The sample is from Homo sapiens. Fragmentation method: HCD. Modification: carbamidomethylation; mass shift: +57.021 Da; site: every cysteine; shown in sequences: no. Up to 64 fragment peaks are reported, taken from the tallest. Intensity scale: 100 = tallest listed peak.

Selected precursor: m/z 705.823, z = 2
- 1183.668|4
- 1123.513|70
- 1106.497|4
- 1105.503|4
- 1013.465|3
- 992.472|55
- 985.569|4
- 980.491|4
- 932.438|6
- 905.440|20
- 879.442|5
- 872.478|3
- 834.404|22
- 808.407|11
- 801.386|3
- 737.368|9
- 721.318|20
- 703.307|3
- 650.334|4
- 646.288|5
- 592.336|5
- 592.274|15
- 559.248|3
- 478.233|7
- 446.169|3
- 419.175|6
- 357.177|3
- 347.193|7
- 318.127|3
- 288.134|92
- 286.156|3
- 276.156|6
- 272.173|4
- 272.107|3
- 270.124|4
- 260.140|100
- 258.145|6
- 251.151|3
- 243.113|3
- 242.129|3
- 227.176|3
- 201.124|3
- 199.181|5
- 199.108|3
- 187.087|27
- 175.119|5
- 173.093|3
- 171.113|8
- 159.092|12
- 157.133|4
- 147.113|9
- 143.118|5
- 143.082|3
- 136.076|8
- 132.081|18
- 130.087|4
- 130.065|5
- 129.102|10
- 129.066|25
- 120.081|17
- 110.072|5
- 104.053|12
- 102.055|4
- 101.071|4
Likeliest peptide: TWMSAIENMAEK
How sure: 99%
Modified residues: none
Monoisotopic mass: 1409.6319 Da
Intensity explained: 67%
Bonds covered: 10 of 11
Peak labels:
- 1183.668|4 = unknown
- 1123.513|70 = y10
- 1106.497|4 = unknown
- 1105.503|4 = y10-18
- 1013.465|3 = unknown
- 992.472|55 = y9
- 985.569|4 = unknown
- 980.491|4 = unknown
- 932.438|6 = unknown
- 905.440|20 = y8
- 879.442|5 = unknown
- 872.478|3 = unknown
- 834.404|22 = y7
- 808.407|11 = unknown
- 801.386|3 = unknown
- 737.368|9 = unknown
- 721.318|20 = y6
- 703.307|3 = y6-18
- 650.334|4 = unknown
- 646.288|5 = unknown
- 592.336|5 = unknown
- 592.274|15 = y5
- 559.248|3 = unknown
- 478.233|7 = y4
- 446.169|3 = int ENMA
- 419.175|6 = b3
- 357.177|3 = int IEN
- 347.193|7 = y3
- 318.127|3 = int WM
- 288.134|92 = b2
- 286.156|3 = unknown
- 276.156|6 = y2
- 272.173|4 = unknown
- 272.107|3 = unknown
- 270.124|4 = b2-18
- 260.140|100 = a2
- 258.145|6 = y2-18
- 251.151|3 = unknown
- 243.113|3 = unknown
- 242.129|3 = unknown
- 227.176|3 = unknown
- 201.124|3 = unknown
- 199.181|5 = unknown
- 199.108|3 = unknown
- 187.087|27 = unknown
- 175.119|5 = unknown
- 173.093|3 = unknown
- 171.113|8 = unknown
- 159.092|12 = imm(W)
- 157.133|4 = unknown
- 147.113|9 = y1
- 143.118|5 = unknown
- 143.082|3 = unknown
- 136.076|8 = unknown
- 132.081|18 = unknown
- 130.087|4 = y1-17
- 130.065|5 = unknown
- 129.102|10 = y1-18
- 129.066|25 = unknown
- 120.081|17 = unknown
- 110.072|5 = unknown
- 104.053|12 = imm(M)
- 102.055|4 = imm(E)
- 101.071|4 = unknown